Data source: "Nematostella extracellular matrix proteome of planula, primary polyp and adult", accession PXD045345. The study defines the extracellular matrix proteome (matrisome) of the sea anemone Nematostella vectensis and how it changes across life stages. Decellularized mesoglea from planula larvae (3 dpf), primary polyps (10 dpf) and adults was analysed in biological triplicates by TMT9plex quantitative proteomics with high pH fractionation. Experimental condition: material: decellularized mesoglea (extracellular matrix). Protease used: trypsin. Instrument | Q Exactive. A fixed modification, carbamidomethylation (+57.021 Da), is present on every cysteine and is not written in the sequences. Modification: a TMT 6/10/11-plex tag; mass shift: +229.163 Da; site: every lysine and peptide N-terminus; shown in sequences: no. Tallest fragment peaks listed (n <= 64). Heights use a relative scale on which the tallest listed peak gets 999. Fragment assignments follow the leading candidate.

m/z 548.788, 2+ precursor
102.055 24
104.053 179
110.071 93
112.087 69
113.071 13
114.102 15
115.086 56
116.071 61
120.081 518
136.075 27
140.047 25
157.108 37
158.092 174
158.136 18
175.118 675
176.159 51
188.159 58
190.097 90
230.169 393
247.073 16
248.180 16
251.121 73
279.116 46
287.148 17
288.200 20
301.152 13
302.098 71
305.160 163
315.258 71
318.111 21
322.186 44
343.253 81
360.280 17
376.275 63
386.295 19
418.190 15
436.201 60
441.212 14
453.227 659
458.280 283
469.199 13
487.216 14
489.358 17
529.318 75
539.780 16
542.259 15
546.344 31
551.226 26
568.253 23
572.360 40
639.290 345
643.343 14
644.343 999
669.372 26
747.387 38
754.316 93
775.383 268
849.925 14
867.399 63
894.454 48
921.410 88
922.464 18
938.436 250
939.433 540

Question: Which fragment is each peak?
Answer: b4 644.343, y1 175.118, y3 453.227, imm. F 120.081, cleaved tag 230.169, y5 639.290, b2 458.280, b5 775.383, imm. M 104.053, y1-NH3 158.092, y2-NH3 305.160, y6 754.316, b1 343.253, b3 529.318, int MF-CO 251.121, a1 315.258, int DAD 302.098, imm. R-NH3 112.087, y3-NH3 436.201, int MF 279.116, y2 322.186, a5 747.387, y1-H2O 157.108, y4-NH3 551.226, y4 568.253, int ADM 318.111, precursor-H2O^2 539.780, int DM 247.073

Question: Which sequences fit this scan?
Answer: LDADMFR
Confidence: confident

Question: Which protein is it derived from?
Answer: RNA-polymerase II-associated protein 3-like C-terminal domain-containing protein (NEMVEDRAFT_v1g248100, A7SYL2), residues 1006 to 1012.

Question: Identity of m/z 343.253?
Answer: The peak at m/z 343.253 belongs to b1, i.e. the first residue (L), charge 1+.

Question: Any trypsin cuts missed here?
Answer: Missed sites: 0.

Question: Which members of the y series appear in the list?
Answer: y1, y2, y3, y4, y5 and y6.